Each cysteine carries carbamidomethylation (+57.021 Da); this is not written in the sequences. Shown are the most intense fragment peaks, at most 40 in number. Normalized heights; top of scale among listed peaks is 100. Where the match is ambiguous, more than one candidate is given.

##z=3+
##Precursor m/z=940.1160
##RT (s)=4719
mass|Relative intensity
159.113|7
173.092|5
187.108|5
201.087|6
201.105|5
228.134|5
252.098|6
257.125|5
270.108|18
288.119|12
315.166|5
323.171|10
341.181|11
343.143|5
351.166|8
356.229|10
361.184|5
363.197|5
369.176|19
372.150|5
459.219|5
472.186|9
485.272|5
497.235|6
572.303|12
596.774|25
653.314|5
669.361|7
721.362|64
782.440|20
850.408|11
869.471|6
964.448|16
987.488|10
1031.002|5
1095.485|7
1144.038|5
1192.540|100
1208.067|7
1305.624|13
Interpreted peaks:
| m/z | ion |
|---|---|
| 159.113 | internal SV-CO |
| 173.092 | a2 |
| 187.108 | internal SV |
| 201.087 | b2 |
| 228.134 | internal VQ |
| 257.125 | internal QQ |
| 270.108 | b3-H2O |
| 288.119 | b3 |
| 315.166 | internal SVQ |
| 343.143 | internal PMN |
| 356.229 | internal K(gg)L |
| 361.184 | y7²⁺ |
| 363.197 | y3 |
| 369.176 | b4-H2O |
| 372.150 | internal QQD |
| 459.219 | internal SEK(gg) |
| 472.186 | internal PMNE |
| 485.272 | internal EK(gg)L |
| 497.235 | b5-H2O |
| 572.303 | internal LSEK(gg) |
| 596.774 | y11²⁺ |
| 653.314 | y12²⁺ |
| 721.362 | y7 |
| 782.440 | internal PLSEK(gg)L |
| 850.408 | y8 |
| 964.448 | y9 |
| 987.488 | y17²⁺ |
| 1031.002 | y18²⁺ |
| 1095.485 | y10 |
| 1144.038 | y20-NH3²⁺ |
| 1192.540 | y11 |
| 1208.067 | y21-NH3²⁺ |
| 1305.624 | y12 |
Shortlist:
1. EASVQQDSPLSEK(gg)LPMNEPGGFSTR (confidence 0.90)
Chemical formula: C118H188N34O44S | Calculated mass: 2817.3239 Da | Precursor error: +0.8 ppm | Matched intensity: 89% | Bond coverage: 11 of 24 | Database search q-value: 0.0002 | From protein: Mg2 transporter protein, CorA-like/Zinc transport protein ZntB (A0A0F7SPQ6) | Position in protein: 305-329 | Organism: Phaffia rhodozyma | Residues the ladder does not order: E1-A2, V4-D7, P9-K13, P19-F22, S23-R25

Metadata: organism=Phaffia rhodozyma. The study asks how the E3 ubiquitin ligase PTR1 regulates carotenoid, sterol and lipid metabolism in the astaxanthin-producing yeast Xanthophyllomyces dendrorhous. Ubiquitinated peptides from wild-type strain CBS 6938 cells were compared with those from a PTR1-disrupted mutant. The peptides result from digestion with trypsin. Setup: Q Exactive HF-X, HCD.